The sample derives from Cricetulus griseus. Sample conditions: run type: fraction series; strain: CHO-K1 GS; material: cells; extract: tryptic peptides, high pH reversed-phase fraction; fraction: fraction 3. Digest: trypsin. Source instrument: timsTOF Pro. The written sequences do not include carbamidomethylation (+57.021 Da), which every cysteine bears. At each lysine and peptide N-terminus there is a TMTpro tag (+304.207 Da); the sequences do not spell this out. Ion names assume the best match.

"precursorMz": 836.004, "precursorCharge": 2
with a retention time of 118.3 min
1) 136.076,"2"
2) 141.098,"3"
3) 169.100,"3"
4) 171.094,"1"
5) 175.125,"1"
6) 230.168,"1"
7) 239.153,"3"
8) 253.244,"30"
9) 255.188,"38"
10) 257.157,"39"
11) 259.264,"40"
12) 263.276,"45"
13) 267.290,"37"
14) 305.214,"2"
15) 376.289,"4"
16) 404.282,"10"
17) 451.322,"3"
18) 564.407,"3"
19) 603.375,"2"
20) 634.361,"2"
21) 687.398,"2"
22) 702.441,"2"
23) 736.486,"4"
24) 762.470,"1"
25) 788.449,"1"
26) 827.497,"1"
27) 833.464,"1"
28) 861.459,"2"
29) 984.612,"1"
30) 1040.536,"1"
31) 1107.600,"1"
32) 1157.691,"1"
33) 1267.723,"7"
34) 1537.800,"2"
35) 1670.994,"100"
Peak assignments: cleaved tag (305.214); a1 (376.289); b1 (404.282); y1 (451.322); y2 (564.407); y9^2+ (634.361); b4 (687.398); y4 (736.486); b5 (788.449); precursor-17^2+ (827.497); y6 (984.612); b8 (1107.600); y9 (1267.723); precursor (1670.994)
Leading candidate: VPADTFTALK
How sure: 90%
Theoretical neutral mass: 1669.9900 Da; Share of listed intensity explained: 35%; Backbone bonds with an ion: 6 of 9; Order not shown by the fragments: P2-D4, T7-A8